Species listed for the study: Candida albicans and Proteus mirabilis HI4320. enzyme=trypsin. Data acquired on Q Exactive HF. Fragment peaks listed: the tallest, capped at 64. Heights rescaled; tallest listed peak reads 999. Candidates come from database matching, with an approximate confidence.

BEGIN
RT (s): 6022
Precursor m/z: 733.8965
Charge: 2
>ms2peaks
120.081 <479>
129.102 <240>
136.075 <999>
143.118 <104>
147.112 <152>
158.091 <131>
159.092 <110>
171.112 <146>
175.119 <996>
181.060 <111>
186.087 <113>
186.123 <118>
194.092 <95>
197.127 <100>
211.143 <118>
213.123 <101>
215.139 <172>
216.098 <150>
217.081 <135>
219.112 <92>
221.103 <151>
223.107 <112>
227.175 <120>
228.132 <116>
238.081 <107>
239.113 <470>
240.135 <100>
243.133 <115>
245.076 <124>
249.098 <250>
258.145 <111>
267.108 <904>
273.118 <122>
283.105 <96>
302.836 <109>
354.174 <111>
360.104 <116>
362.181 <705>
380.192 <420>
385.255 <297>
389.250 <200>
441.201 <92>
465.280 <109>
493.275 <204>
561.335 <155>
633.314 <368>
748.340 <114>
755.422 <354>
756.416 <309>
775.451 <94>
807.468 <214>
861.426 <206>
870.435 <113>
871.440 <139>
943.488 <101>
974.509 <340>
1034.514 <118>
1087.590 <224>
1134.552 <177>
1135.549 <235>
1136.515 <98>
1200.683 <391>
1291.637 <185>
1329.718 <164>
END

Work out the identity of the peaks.
175.119: y1 +R
633.314: y5
748.340: y6 +D
861.426: y7 +I
974.509: y8 +I
1087.590: y9 +I
1200.683: y10 +L
1329.718: y11 +E
267.108: b2 +HE
380.192: b3 +L
493.275: b4 +I
158.091: y1-NH3
273.118: y2-NH3
249.098: b2-H2O
362.181: b3-H2O
239.113: a2
465.280: a4
197.127: internal TL-H2O
215.139: internal TL
217.081: internal DE-CO
227.175: internal LI
243.133: internal EL
245.076: internal DE

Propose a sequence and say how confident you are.
HELIIIDETLDR
ID confidence: 99%

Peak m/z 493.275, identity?
The signal at m/z 493.275 corresponds to b4, namely the first 4 residues (HELI), charge 1+.

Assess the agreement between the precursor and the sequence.
The calculated m/z comes out at 733.8961, for an error of +0.5 ppm.